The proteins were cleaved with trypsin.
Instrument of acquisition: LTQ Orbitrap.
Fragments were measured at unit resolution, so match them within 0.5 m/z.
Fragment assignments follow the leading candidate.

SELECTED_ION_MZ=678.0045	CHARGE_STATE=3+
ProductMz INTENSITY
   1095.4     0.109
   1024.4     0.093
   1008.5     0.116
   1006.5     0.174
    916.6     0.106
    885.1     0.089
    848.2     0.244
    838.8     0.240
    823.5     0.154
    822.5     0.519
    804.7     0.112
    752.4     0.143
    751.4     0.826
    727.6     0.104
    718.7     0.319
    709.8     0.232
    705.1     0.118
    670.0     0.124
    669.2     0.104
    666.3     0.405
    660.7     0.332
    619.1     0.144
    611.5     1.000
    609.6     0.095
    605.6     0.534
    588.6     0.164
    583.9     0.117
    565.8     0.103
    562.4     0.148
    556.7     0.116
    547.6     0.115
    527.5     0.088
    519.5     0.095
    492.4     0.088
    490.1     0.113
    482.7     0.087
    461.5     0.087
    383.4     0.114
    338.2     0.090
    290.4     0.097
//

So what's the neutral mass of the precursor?
2030.992 Da, which is the difference m/z − 1.00728 multiplied by 3.

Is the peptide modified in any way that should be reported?
No, none to report.

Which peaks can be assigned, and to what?
383.4,y3
290.4,y5++
751.4,y7
822.5,y8
461.5,y9++
1008.5,y10
848.2,y15++
565.8,y15+++
916.6,y16++
611.5,y16+++
338.2,b3
1024.4,b8
556.7,b9++
727.6,b13++
562.4,y5-NH3
1006.5,b8-H2O
885.1,b16-H2O++
605.6,b10++ or y16-H2O+++
752.4,y7 isotope
823.5,y8 isotope

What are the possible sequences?
LSHQENEWSVATAPVHAR (secure)

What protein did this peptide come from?
Two-component response regulator-like APRR1 (APRR1, Q9LKL2), residues 193 to 210.

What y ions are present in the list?
y3, y5, y7, y8, y9, y10, y15 and y16.